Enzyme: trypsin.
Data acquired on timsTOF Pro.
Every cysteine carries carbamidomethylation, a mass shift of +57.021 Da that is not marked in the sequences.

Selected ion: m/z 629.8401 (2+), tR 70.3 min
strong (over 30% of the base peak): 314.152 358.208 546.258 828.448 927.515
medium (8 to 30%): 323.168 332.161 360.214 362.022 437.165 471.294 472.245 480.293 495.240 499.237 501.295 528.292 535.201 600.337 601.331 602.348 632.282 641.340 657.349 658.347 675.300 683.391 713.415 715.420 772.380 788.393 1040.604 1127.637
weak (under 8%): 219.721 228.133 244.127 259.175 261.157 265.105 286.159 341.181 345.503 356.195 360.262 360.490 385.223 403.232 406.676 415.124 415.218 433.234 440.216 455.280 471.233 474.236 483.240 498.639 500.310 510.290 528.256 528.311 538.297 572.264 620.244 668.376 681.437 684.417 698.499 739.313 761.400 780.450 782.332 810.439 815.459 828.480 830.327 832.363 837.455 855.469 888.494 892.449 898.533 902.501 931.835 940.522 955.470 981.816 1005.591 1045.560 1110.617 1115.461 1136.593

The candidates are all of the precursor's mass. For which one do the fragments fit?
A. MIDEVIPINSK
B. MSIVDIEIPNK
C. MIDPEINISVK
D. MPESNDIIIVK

It's B: MSIVDIEIPNK. b and y ions with a match: 1 for A, 12 for B, 1 for C and 1 for D.

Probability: 0.99
Assigned peaks: {"261.157": "y2", "358.208": "y3", "471.294": "y4", "600.337": "y5", "713.415": "y6", "828.448": "y7", "927.515": "y8", "1040.604": "y9", "1127.637": "y10", "332.161": "b3", "546.258": "b5", "788.393": "b7", "244.127": "y2-NH3", "341.181": "y3-NH3", "810.439": "y7-H2O", "1110.617": "y10-NH3", "314.152": "b3-H2O", "528.256": "b5-H2O", "641.340": "b6-H2O", "415.218": "int SIVD"}